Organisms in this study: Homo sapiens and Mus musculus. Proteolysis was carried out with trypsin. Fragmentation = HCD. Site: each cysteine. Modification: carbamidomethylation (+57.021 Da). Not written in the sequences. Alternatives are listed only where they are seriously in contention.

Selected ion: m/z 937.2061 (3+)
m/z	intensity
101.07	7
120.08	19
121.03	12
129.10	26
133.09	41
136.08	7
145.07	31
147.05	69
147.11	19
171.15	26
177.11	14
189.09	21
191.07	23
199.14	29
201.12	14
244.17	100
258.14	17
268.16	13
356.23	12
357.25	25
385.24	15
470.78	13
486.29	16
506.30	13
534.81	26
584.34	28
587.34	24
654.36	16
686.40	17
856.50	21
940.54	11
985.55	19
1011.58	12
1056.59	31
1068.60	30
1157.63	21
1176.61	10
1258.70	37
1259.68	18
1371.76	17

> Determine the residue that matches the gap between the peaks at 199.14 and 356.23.
The separation is 157.09, consistent with arginine (R) with citrullination at residue mass 157.09.

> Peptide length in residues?
28 residues long.

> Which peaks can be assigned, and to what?
* 147.11 = y1
* 244.17 = y2
* 357.25 = y3
* 486.29 = y4
* 587.34 = y5
* 686.40 = y6
* 856.50 = y8
* 985.55 = y9
* 1056.59 = y10
* 1157.63 = y11
* 1258.70 = y12
* 1371.76 = y13
* 199.14 = b2
* 356.23 = b3
* 940.54 = b9
* 470.78 = b9^2
* 1011.58 = b10
* 506.30 = b10^2
* 1068.60 = b11
* 534.81 = b11^2
* 584.34 = b12^2
* 129.10 = y1-H2O
* 654.36 = b14-H2O^2
* 171.15 = a2
* 201.12 = int SL
* 258.14 = int VAS
* 385.24 = int ASLL

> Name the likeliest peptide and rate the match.
VVR(+0.98)TALLDAAGVASLLTTAEAVVTEIPK (highly likely, 90%)

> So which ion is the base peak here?
The identity of the m/z 244.17 peak is y2: the last 2 residues (PK), charge 1+.

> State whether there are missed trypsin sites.
None.

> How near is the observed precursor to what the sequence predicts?
A theoretical m/z of 937.2022 puts the error at +4.1 ppm.